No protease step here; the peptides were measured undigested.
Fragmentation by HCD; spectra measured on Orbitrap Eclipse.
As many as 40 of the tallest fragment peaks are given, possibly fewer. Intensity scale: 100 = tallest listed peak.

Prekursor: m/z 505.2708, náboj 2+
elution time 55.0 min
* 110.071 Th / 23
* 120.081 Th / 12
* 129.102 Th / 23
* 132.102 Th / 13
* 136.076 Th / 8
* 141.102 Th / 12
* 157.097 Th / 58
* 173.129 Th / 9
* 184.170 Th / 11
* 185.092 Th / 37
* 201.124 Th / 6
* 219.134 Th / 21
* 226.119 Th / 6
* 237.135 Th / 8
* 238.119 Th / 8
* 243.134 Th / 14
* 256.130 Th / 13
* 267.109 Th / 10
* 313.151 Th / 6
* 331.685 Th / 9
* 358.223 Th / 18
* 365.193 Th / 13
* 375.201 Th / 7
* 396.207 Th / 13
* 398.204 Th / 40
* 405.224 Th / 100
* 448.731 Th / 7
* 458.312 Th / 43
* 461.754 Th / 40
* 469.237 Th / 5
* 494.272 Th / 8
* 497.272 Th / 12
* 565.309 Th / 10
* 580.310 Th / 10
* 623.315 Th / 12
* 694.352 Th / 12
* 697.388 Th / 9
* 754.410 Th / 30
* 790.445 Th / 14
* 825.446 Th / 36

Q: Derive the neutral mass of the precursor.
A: Computed: 1008.527 Da. Method: (m/z − 1.00728) × 2.

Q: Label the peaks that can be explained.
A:
- y1, 132.102
- y3, 398.204
- y4, 497.272
- y6, 697.388
- y7, 754.410
- y8, 825.446
- y9++, 461.754
- b2, 185.092
- b3, 256.130
- b4, 313.151
- b8++, 375.201
- y2-H2O, 243.134
- b3-H2O, 238.119
- a2, 157.097
- internal-SI-CO, 173.129
- internal-SI, 201.124
- internal-PAG, 226.119
- internal-VH, 237.135
- internal-HE, 267.109
- Imm-H, 110.071

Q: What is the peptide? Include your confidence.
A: SPAGSIVHEL - near certain, 99%

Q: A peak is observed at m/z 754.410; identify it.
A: Identity of m/z 754.410: y7 - the last 7 residues (GSIVHEL), charge 1+.